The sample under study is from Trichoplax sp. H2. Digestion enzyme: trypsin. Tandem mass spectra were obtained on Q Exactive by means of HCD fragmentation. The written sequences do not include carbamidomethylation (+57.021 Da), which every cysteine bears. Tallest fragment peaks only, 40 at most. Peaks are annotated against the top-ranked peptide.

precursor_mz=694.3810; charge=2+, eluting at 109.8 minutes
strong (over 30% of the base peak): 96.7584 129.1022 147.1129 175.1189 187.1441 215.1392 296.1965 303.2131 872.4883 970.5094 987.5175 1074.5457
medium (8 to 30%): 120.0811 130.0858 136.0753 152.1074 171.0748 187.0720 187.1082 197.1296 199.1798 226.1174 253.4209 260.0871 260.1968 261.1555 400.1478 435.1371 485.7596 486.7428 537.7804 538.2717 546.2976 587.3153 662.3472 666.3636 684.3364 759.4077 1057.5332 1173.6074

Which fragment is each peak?
| m/z | ion |
|---|---|
| 175.1189 | y1 +R |
| 303.2131 | y2 +K |
| 546.2976 | y4 +QD |
| 759.4077 | y6 +NV |
| 872.4883 | y7 +L |
| 987.5175 | y8 +D |
| 1074.5457 | y9 +S |
| 537.7804 | y9(2+) |
| 1173.6074 | y10 +V |
| 587.3153 | y10(2+) |
| 215.1392 | b2 +LT |
| 970.5094 | b9 |
| 485.7596 | y8-NH3(2+) |
| 1057.5332 | y9-NH3 |
| 197.1296 | b2-H2O |
| 296.1965 | b3-H2O |
| 187.1441 | a2 |
| 187.1082 | internal VS |

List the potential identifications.
LTVSDLNVQDKR, 0.99

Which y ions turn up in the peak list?
y1, y2, y4, y6, y7, y8, y9 and y10.

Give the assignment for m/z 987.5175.
The peak at m/z 987.5175 belongs to y8, i.e. the last 8 residues (DLNVQDKR), charge 1+.

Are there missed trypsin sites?
Yes, 1: after K11.

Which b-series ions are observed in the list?
b2 and b9.